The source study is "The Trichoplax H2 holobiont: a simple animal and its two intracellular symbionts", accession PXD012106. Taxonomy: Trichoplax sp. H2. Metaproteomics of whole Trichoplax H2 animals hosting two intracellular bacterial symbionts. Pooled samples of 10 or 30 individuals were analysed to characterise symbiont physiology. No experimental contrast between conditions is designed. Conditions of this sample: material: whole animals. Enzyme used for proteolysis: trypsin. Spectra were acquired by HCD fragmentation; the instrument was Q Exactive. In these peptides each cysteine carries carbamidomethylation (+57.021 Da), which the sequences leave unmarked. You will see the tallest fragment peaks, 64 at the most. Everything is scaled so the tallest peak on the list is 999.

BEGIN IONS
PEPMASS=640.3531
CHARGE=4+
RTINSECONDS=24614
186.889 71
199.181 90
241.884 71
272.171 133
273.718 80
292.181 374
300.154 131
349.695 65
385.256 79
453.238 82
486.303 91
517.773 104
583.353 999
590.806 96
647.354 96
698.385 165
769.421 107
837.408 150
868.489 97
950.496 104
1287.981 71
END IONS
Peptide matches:
  ITHEINELTQIIADVVADPTLPR (90%)
Modifications: none
Precursor mass error: +3.2 ppm
Share of listed intensity explained: 77%
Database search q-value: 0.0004
From protein: DNA-directed RNA polymerase subunit (TRIADDRAFT_19600, B3RJJ7)
Precursor neutral mass: 2557.383 Da
Fragment annotation: 272.171 -> y2; 385.256 -> y3; 486.303 -> y4; 583.353 -> y5; 292.181 -> y5^2; 698.385 -> y6; 349.695 -> y6^2; 769.421 -> y7; 868.489 -> y8; 837.408 -> b7; 950.496 -> b8; 300.154 -> int(IAD)